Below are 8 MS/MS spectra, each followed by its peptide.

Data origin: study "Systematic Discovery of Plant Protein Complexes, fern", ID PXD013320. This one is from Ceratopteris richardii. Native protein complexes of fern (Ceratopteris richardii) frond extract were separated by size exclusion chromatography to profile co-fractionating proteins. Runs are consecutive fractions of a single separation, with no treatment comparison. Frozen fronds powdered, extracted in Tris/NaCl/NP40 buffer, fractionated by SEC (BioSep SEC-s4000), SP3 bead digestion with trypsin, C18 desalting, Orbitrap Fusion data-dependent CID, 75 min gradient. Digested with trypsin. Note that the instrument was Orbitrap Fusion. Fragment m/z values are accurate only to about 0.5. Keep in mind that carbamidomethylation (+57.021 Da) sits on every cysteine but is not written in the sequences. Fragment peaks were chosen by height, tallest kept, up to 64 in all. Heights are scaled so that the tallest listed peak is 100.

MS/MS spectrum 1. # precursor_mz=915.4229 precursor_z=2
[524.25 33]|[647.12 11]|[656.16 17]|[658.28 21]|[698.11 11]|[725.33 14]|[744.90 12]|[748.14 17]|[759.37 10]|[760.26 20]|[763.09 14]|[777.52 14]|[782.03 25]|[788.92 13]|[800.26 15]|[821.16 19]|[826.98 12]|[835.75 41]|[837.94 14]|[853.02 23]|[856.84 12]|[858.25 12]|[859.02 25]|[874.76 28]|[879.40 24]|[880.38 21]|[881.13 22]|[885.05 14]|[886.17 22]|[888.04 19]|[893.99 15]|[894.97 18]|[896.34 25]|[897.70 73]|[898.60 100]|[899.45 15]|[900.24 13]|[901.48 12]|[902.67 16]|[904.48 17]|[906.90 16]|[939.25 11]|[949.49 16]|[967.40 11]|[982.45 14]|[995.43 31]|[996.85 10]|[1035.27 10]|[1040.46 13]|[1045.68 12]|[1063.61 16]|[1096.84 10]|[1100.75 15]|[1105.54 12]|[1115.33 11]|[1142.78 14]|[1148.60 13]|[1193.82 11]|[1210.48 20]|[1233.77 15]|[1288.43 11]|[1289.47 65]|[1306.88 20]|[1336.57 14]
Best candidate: (pyro)-QVFDFFNNPTIFDDK
Probability: 0.90
Molecular formula: C87H116N18O26
Theoretical neutral mass: 1828.8308 Da
Mass error: +0.2 ppm
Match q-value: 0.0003
Organism: Ceratopteris richardii
Order not shown by the fragments: Q1-F5, P9-I11, F12-K15
Marked peaks: y4 = 524.25, y7 = 835.75, y8 = 949.49, b8 = 995.43, y9 = 1063.61, y10 = 1210.48

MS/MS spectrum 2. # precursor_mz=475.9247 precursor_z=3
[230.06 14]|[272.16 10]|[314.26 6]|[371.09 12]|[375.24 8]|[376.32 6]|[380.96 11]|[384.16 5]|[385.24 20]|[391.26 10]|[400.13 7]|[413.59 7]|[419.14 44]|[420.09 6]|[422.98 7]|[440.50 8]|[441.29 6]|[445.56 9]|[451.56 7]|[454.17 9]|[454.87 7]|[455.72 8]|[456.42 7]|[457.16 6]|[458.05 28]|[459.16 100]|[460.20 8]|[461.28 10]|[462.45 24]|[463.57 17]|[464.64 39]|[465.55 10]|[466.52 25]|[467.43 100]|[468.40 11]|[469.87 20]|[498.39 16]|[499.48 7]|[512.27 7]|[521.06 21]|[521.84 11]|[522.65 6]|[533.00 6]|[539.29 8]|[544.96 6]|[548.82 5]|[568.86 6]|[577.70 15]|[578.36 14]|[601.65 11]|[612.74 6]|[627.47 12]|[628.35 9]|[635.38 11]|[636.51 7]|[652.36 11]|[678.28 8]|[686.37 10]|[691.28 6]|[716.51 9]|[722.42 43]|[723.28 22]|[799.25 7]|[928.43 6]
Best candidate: KDDPETLELLPR
Probability: 0.98
Molecular formula: C62H104N16O22
Theoretical neutral mass: 1424.7511 Da
Mass error: +0.8 ppm
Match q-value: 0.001
Organism: Ceratopteris richardii
Order not shown by the fragments: K1-T6, P11-R12
Marked peaks: y2 = 272.16, y5²⁺ = 314.26, y6²⁺ = 371.09, y3 = 385.24, b7-H2O²⁺ = 391.26, b8²⁺ = 464.64, y4 = 498.39, y4 M+1 = 499.48, b10²⁺ = 577.70, y5 = 627.47, b6 = 686.37, b8 = 928.43

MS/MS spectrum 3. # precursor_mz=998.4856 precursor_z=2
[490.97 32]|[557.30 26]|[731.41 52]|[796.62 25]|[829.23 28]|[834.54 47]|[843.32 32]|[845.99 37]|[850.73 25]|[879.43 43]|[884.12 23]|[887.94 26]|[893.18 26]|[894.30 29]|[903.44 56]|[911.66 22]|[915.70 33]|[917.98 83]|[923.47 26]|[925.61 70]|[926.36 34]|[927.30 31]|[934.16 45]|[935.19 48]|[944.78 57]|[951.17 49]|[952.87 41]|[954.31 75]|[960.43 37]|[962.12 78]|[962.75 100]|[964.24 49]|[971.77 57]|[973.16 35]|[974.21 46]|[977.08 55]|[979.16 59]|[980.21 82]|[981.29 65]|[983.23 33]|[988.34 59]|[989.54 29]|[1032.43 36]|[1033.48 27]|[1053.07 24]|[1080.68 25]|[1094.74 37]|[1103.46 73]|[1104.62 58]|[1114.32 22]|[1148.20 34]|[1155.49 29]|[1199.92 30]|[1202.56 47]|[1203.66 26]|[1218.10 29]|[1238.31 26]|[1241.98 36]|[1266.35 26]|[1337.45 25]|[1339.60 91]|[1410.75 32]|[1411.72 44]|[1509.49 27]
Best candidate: TEEIIAHVAEGDVEDVNR
Probability: 0.99
Molecular formula: C83H134N24O33
Theoretical neutral mass: 1994.9545 Da
Mass error: +1.1 ppm
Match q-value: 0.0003
Order not shown by the fragments: T1-I5, G11-D12, V13-N17
Marked peaks: y6 = 731.41, y8 = 903.44, b17²⁺ = 911.66, y9 = 1032.43, y9 M+1 = 1033.48, y10 = 1103.46, y10 M+1 = 1104.62, y11 = 1202.56, y11 M+1 = 1203.66, y12 = 1339.60, y13 = 1410.75

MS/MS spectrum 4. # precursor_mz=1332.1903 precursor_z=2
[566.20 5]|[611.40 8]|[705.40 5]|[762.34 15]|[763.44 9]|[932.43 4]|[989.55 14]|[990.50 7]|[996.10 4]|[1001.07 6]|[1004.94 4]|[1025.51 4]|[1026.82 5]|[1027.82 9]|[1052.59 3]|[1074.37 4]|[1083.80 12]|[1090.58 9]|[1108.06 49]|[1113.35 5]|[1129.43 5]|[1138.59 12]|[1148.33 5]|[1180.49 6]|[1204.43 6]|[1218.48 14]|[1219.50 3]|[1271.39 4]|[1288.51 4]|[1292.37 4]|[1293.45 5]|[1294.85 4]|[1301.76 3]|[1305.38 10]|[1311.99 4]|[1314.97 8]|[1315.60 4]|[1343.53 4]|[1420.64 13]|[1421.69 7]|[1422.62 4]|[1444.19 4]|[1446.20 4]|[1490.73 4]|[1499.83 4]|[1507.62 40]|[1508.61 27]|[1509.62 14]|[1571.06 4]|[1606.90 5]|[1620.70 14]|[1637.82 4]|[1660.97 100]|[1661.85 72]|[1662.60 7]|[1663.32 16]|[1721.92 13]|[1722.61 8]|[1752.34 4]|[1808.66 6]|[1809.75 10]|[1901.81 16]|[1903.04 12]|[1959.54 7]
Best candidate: VGVIELPFSTISSDQTGGLGGTCVIR
Probability: 0.99
Molecular formula: C115H191N31O39S
Theoretical neutral mass: 2662.3636 Da
Mass error: +0.9 ppm
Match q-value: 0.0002
Organism: Ceratopteris richardii
Order not shown by the fragments: V1-E5, P7-F8, S13-D14, G18-L19, G21-R26
Marked peaks: b6 = 611.40, y6 = 705.40, y7 = 762.34, y7 M+1 = 763.44, y9 = 932.43, y10 = 989.55, y10 M+1 = 990.50, b10-H2O = 1025.51, y21²⁺ = 1083.80, y11 = 1090.58, b11-H2O = 1138.59, y12 = 1218.48, y12 M+1 = 1219.50, y13-H2O = 1315.60, y14 = 1420.64, y14 M+1 = 1421.69, y15-NH3 = 1490.73, y15 = 1507.62, y15 M+1 = 1508.61, y16 = 1620.70, y17 = 1721.92, y18 = 1808.66, b19 = 1901.81

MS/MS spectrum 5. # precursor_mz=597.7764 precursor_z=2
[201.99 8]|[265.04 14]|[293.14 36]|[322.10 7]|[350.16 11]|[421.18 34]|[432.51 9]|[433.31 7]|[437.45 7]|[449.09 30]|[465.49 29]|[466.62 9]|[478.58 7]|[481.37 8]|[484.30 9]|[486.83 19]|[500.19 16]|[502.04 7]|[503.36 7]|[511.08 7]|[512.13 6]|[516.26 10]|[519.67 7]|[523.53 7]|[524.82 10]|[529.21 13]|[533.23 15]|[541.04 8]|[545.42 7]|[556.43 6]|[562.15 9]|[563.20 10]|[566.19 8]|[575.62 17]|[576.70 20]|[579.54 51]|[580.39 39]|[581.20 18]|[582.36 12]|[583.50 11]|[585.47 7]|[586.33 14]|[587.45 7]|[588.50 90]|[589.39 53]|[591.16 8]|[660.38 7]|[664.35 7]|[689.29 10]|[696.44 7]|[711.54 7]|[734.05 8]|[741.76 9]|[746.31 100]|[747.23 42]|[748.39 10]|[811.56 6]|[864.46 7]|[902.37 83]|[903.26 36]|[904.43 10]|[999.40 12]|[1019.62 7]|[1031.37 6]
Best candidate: YEGVGCPDGIK
Probability: 0.99
Molecular formula: C51H79N13O18S
Theoretical neutral mass: 1193.5387 Da
Mass error: -0.4 ppm
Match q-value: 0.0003
Organism: Ceratopteris richardii
Order not shown by the fragments: P7-K11
Marked peaks: a2 = 265.04, b2 = 293.14, a3 = 322.10, b3 = 350.16, a4 = 421.18, b4 = 449.09, y10²⁺ = 516.26, y5 = 529.21, parent-H2O²⁺ = 588.50, y6 = 689.29, y7 = 746.31, y7 M+1 = 747.23, y9 = 902.37, y9 M+1 = 903.26

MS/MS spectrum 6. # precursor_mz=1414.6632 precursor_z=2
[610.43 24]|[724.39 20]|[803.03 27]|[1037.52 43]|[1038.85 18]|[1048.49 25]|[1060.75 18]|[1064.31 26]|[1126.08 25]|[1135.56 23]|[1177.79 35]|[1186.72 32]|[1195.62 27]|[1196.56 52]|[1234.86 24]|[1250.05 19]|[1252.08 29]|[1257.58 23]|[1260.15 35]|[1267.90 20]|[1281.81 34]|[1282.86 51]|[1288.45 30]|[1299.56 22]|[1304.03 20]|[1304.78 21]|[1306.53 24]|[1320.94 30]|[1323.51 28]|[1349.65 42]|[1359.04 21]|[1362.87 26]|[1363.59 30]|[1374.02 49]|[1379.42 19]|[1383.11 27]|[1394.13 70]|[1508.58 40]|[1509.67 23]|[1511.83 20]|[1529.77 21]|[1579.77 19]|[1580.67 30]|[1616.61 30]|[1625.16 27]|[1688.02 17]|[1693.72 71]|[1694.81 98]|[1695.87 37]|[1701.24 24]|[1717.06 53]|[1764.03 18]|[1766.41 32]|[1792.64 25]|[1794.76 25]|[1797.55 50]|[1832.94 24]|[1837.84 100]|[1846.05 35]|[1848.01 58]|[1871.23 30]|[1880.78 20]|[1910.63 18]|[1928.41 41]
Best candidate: DTVQDFNPFANAGEGAGTGWTFSPLTK
Probability: 0.90
Molecular formula: C127H182N32O42
Theoretical neutral mass: 2827.3089 Da
Mass error: +1.0 ppm
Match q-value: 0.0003
Organism: Ceratopteris richardii
Order not shown by the fragments: D1-T2, V3-F9, G13-T18, G19-K27
Marked peaks: b9 = 1064.31, b10 or y22²⁺ = 1135.56, y25²⁺ = 1306.53, y15 = 1508.58, y15 M+1 = 1509.67, y16 = 1579.77, b16-H2O = 1616.61, y17 = 1693.72, b18 = 1792.64

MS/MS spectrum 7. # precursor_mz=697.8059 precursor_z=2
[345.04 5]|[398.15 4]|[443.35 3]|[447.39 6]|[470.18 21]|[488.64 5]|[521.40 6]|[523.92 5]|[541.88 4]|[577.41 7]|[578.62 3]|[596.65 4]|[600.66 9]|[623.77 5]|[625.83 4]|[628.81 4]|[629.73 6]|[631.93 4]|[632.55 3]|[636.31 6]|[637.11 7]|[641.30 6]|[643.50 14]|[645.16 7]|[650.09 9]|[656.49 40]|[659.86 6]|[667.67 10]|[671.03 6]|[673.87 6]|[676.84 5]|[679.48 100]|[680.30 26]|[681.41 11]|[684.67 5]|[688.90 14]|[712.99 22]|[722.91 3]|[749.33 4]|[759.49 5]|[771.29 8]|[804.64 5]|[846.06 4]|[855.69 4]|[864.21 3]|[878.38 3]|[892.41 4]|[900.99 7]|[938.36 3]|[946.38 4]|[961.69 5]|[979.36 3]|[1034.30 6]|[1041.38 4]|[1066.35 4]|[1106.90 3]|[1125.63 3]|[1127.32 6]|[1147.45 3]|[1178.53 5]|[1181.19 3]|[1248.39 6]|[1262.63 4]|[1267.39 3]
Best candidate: (ac)-AASGSSQQDASDTK
Probability: 0.90
Molecular formula: C53H87N17O27
Theoretical neutral mass: 1393.5957 Da
Mass error: +1.1 ppm
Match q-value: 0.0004
Organism: Ceratopteris richardii
Order not shown by the fragments: A1-G4, A10-D12
Marked peaks: b5-H2O = 398.15, y5 = 521.40, y6 = 636.31, parent-H2O²⁺ = 688.90, b8 = 759.49, y8 = 892.41, y9 = 979.36, y10 = 1066.35, b12 = 1147.45, b13 = 1248.39

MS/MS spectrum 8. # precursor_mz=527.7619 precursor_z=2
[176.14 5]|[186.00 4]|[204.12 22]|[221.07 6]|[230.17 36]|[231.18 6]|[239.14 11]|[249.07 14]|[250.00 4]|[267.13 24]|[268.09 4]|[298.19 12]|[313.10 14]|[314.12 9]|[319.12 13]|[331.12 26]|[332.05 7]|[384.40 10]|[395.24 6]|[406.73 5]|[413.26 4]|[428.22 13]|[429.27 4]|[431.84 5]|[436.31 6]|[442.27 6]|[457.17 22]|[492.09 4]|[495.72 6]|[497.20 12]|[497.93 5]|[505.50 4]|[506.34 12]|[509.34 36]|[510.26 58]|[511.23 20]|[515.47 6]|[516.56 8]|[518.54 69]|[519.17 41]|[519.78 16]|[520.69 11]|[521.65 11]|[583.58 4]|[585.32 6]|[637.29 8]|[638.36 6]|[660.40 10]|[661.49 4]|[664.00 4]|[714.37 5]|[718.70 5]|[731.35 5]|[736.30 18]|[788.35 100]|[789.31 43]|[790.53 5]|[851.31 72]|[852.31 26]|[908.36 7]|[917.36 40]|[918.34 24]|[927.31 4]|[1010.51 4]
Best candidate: HEGAELVDGK
Probability: 0.99
Molecular formula: C44H71N13O17
Theoretical neutral mass: 1053.5091 Da
Mass error: +0.2 ppm
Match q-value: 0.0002
Organism: Ceratopteris richardii
Order not shown by the fragments: E5-L6
Marked peaks: y2-H2O = 186.00, y2 = 204.12, a2 = 239.14, b2-H2O = 249.07, b2 = 267.13, y3 = 319.12, y6²⁺ = 331.12, parent-H2O²⁺ = 518.54, b6 = 637.29, y6 = 660.40, y6 M+1 = 661.49, y7-NH3 = 714.37, y7 = 731.35, b7 = 736.30, y8 = 788.35, y8 M+1 = 789.31, b8 = 851.31, b8 M+1 = 852.31, b9 = 908.36, y9 = 917.36, y9 M+1 = 918.34